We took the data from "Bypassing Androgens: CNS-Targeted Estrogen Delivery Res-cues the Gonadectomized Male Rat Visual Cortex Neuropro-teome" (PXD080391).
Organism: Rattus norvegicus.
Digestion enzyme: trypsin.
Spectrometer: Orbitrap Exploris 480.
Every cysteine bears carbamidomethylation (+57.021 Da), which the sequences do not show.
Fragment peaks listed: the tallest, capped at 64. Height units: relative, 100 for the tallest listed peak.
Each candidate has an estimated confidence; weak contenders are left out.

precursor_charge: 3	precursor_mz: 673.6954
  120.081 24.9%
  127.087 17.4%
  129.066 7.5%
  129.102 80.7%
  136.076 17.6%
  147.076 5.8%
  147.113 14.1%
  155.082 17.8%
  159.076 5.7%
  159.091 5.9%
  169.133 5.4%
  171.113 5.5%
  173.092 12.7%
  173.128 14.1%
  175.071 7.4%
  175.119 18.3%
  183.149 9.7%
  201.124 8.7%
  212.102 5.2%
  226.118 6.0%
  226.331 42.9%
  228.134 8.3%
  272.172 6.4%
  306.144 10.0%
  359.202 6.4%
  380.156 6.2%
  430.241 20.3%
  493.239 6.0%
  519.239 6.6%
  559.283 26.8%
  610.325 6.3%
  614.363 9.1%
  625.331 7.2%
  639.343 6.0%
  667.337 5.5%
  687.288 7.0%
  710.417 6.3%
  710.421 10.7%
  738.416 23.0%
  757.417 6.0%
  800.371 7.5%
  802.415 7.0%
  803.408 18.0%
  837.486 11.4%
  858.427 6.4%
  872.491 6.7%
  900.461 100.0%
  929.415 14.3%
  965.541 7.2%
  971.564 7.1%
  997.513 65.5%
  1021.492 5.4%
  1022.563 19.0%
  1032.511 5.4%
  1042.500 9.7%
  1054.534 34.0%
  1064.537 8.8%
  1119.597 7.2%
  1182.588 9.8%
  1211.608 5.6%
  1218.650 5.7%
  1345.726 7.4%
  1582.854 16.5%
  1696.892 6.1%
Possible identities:
1) VKEGPGGIVQGPPMLEASPR - 99%
Calculated monoisotopic mass: 2018.0619 Da | Intensity explained: 49% | Bond coverage: 12 of 19 | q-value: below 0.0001 | Order taken from the database: V1-G7, M14-L15
Ion assignments: 900.461 -> y8, 997.513 -> y9, 1054.534 -> y10, 559.283 -> y5, 738.416 -> b8, 430.241 -> y4, 1022.563 -> b11, 175.119 -> y1, 803.408 -> y7, 155.082 -> internal GP, 127.087 -> internal GP-CO, 837.486 -> b9, 710.421 -> a8, 1182.588 -> y11, 228.134 -> internal VQ, 965.541 -> b10, 625.331 -> b7, 359.202 -> y3, 272.172 -> y2, 159.076 -> internal AS, 171.113 -> internal GI, 212.102 -> internal GPG
Probable second peptide in the scan: SDKWIDIHNPATNEVVGRVPQSTK, 4+, precursor 673.60. Ions: 147.113 -> y1, 872.491 -> y8, 971.564 -> y9, 1582.854 -> y15, 1696.892 -> y16